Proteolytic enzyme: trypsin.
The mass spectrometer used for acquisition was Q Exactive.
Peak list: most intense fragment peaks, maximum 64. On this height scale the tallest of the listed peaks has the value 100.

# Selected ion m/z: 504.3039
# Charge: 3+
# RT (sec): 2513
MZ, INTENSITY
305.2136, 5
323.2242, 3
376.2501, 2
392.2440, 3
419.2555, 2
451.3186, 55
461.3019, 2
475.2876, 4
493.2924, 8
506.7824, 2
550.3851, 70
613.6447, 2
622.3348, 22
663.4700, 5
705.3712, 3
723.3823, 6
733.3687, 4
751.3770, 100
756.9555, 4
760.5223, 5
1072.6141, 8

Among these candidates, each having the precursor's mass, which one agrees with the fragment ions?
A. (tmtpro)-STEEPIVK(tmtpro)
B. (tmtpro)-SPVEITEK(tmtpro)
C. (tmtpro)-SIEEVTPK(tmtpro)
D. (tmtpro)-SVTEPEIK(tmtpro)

A, peptide (tmtpro)-STEEPIVK(tmtpro). b and y ions matched to peaks: 8 for A, 2 for B, 2 for C and 2 for D.

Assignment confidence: 99%
Assigned peaks:
b4: 751.38
y2: 550.39
y1: 451.32
b3: 622.33
b2: 493.29
a4: 723.38
y4: 760.52
y3: 663.47
whole tag: 305.21
b4-H2O: 733.37
b1: 392.24